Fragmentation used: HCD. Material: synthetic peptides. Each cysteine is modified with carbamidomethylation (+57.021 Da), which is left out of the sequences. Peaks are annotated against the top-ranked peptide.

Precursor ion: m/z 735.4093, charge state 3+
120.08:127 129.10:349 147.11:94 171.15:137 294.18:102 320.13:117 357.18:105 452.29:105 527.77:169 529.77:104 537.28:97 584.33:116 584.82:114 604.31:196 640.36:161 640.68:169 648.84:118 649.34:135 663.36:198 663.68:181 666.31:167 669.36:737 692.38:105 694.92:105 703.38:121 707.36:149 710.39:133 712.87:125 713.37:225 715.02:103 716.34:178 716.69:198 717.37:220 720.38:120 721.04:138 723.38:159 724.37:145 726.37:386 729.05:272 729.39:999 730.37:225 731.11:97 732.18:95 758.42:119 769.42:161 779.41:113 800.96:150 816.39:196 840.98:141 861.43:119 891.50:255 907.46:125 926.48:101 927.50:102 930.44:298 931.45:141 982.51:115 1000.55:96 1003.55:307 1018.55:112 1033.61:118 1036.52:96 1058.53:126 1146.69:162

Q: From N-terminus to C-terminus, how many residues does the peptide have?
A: Residue count: 19.

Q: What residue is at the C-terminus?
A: Lysine, written K.

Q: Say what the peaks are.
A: 120.08 immonium F; 129.10 y1-H2O; 147.11 y1; 171.15 a2; 294.18 y2; 529.77 y8^2; 604.31 y4; 640.36 y16^3; 669.36 y17^3; 692.38 b7-H2O; 694.92 b13^2; 710.39 b7; 729.39 prec-H2O^3; 800.96 b15^2; 816.39 y6; 840.98 y14^2; 891.50 y15^2; 930.44 y7; 1003.55 y17^2; 1033.61 b10; 1058.53 y8; 1146.69 b11

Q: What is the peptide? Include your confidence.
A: {"VVSHTSVPLLLKNPDYFFK": 0.99}
Another precursor seems to contribute: HRTTFSPVQLEQLESAFGR, charge 3, m/z 735.05; its peaks: 537.28 y5; 730.37 b6; 779.41 y7; 907.46 y8